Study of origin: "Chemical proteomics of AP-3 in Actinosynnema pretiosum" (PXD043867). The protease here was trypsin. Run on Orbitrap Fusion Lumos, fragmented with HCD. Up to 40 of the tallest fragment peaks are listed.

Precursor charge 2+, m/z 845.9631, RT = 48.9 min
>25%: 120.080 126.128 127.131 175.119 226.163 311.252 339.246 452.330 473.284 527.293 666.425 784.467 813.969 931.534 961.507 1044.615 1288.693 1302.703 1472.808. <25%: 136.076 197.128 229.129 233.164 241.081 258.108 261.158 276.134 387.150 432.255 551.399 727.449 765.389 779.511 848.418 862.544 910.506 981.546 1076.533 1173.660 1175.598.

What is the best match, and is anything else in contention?
IFQEEIFGPVVSVAR
Assignment confidence: near certain

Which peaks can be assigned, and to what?
931.53: y9+ | 784.47: y8+ | 1044.62: y10+ | 175.12: y1+ | 120.08: imm. F | 1302.70: y12+ | 1173.66: y11+ | 727.45: y7+ | 233.16: a2+ | 229.13: y2-NH3+ | 387.15: internal QEE | 261.16: b2+ | 432.26: y4+

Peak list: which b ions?
b2.

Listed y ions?
y1, y4, y7, y8, y9, y10, y11 and y12.

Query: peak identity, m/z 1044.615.
m/z 1044.615 is assigned as y10+, that is, the last 10 residues (IFGPVVSVAR), charge 1+.